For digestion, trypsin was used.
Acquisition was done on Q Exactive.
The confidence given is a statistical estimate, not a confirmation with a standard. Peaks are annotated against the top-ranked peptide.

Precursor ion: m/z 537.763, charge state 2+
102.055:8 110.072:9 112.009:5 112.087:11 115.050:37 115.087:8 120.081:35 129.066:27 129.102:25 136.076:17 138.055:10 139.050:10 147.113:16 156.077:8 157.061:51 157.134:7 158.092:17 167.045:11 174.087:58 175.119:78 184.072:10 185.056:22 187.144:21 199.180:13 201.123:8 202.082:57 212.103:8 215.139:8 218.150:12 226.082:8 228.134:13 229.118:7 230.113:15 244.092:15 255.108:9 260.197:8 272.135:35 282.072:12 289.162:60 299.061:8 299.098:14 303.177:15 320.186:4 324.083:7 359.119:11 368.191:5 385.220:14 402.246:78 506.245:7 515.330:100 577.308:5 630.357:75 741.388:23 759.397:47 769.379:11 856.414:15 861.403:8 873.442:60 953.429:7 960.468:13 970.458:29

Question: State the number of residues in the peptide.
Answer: Residue count: 9.

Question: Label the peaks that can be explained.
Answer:
- y1, 175.119
- y2, 289.162
- y3, 402.246
- y4, 515.330
- y5, 630.357
- y6, 759.397
- y7, 873.442
- y8, 960.468
- b2, 202.082
- y1-NH3, 158.092
- y2-NH3, 272.135
- y3-NH3, 385.220
- y6-H2O, 741.388
- y7-NH3, 856.414
- b2-H2O, 184.072
- b2-NH3, 185.056
- b3-NH3, 299.098
- a2, 174.087
- internal DL-CO, 201.123
- internal NE-H2O, 226.082
- internal LN, 228.134
- internal DL, 229.118
- internal NE, 244.092
- internal NED, 359.119
- Imm-E, 102.055
- Imm-R-NH3, 112.087

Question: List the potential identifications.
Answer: NSNEDLLNR [confident]